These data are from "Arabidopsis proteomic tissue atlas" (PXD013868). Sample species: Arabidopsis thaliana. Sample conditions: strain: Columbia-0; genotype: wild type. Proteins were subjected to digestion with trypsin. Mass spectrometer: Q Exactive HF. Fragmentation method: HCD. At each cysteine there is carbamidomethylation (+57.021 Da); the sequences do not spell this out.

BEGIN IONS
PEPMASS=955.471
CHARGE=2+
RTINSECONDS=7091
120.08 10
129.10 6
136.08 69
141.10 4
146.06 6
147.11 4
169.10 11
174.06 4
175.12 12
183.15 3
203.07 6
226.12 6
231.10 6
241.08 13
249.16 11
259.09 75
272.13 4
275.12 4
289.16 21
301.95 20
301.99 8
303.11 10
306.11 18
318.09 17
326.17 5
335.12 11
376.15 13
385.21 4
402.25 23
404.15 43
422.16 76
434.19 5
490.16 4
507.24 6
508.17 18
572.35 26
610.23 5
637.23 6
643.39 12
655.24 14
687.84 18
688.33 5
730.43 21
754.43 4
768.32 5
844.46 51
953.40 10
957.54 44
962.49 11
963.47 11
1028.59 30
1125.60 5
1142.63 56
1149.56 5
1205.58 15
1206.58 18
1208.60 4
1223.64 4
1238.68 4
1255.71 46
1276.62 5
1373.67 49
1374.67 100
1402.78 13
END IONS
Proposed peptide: SDDW[Trp->Kynurenin]FLNALNSAGLLNR (probable, 90%)
Modifications: oxidation to kynurenine on W4; Calculated monoisotopic mass: 1908.9330 Da; Explained intensity: 40%; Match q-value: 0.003
Assigned peaks: 120.08: imm F | 175.12: y1 | 203.07: b2 | 289.16: y2 | 318.09: b3 | 402.25: y3 | 490.16: b4-H2O | 508.17: b4 | 572.35: y5 | 637.23: b5-H2O | 643.39: y6 | 655.24: b5 | 730.43: y7 | 768.32: b6 | 844.46: y8 | 953.40: b8 | 957.54: y9 | 1028.59: y10 | 1125.60: y11-NH3 | 1142.63: y11 | 1238.68: y12-NH3 | 1255.71: y12 | 1402.78: y13